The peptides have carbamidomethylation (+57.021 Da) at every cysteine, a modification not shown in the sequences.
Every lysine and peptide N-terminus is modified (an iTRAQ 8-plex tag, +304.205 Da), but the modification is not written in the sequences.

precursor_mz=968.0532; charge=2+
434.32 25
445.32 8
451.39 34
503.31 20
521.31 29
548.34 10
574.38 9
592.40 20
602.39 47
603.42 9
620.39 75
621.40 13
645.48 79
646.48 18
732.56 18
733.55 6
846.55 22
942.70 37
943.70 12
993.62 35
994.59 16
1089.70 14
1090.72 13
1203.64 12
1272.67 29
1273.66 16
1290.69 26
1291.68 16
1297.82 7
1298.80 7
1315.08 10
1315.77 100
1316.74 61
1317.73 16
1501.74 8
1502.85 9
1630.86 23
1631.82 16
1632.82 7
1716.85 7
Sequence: ESVPEFPLSPPK
Probability correct: 99%
Could also be: none found
Formula: C76[13C]14H143N19[15N]2O25; Theoretical neutral mass: 1934.0974 Da; Bond coverage: 9 of 11
Interpreted peaks: b1+ 434.32; y1+ 451.39; b2-H2O+ 503.31; b2+ 521.31; y2+ 548.34; a3+ 592.40; b3-H2O+ 602.39; b3-H2O+ isotope 603.42; b3+ 620.39; b3+ isotope 621.40; y3+ 645.48; y3+ isotope 646.48; y4+ 732.56; y4+ isotope 733.55; b5+ 846.55; y6+ 942.70; y6+ isotope 943.70; b6+ 993.62; b6+ isotope 994.59; y7+ 1089.70; b8+ 1203.64; b9-H2O+ 1272.67; b9-H2O+ isotope 1273.66; b9+ 1290.69; b9+ isotope 1291.68; y9-H2O+ 1297.82; y9-NH3+ 1298.80; y9+ 1315.77; y9+ isotope 1316.74

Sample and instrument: Sample organism: Rattus rattus. Conditions of this sample: material: INS-1E insulinoma cells; strain: INS-1E. The protease here was trypsin. Acquisition details: instrument LTQ Orbitrap Velos, fragmentation CID. Fragment tolerance: 0.5 m/z.